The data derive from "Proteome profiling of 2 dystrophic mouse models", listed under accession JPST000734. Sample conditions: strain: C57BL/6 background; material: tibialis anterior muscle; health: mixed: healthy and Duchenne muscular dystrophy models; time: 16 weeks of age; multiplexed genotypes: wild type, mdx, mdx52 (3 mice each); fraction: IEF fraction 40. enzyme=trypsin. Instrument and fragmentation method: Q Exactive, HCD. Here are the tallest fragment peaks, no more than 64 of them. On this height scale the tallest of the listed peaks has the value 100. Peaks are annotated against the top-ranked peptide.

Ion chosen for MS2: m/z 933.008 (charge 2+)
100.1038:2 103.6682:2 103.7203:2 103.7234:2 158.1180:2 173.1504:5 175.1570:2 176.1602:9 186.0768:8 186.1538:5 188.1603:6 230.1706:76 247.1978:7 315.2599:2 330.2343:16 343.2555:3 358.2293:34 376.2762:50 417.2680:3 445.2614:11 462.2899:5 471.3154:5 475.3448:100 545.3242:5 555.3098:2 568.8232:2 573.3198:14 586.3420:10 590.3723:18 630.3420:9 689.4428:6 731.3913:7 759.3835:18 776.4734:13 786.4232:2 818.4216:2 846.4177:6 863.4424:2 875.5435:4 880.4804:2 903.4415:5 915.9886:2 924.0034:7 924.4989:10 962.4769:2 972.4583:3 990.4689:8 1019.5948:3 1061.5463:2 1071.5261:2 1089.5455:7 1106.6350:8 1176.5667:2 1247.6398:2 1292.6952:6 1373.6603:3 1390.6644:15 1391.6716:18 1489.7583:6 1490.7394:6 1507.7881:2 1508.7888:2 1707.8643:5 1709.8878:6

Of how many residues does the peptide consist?
Residues: 14.

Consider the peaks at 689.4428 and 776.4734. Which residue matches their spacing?
The gap is 87.0306, which matches serine (S), residue mass 87.0320.

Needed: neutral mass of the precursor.
1864.001 Da; that is (m/z − 1.00728) times 2.

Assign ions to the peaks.
376.2762 y1 +K(+229.16), 475.3448 y2 +V, 590.3723 y3 +D, 689.4428 y4 +V, 776.4734 y5 +S, 875.5435 y6 +V, 1019.5948 y8 +GS, 1106.6350 y9 +S, 1292.6952 y11 +GE, 1507.7881 y13 +SQ, 358.2293 b1 +(+229.16)-Q, 445.2614 b2 +S, 573.3198 b3 +Q, 630.3420 b4 +G, 759.3835 b5 +E, 846.4177 b6 +S, 903.4415 b7 +G, 990.4689 b8 +S, 1089.5455 b9 +V, 1176.5667 b10 +S, 1390.6644 b12 +VD, 1490.7394 y13-NH3, 555.3098 b3-H2O, 972.4583 b8-H2O, 1071.5261 b9-H2O, 330.2343 a1, 417.2680 a2, 545.3242 a3, 731.3913 a5, 818.4216 a6, 962.4769 a8, 1061.5463 a9, 924.0034 parent-H2O 2+, 924.4989 parent-NH3 2+, 230.1706 tag ion, 1391.6716 b12 M+1, 1508.7888 y13 M+1

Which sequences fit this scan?
(+229.16)-QSQGESGSVSVDVK(+229.16) (confidence 0.99)

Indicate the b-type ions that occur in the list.
b1, b2, b3, b4, b5, b6, b7, b8, b9, b10 and b12.

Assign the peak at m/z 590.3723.
It is y3 at m/z 590.3723: the last 3 residues (DVK), charge 1+.

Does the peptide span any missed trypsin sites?
No.

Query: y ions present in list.
y1, y2, y3, y4, y5, y6, y8, y9, y11 and y13.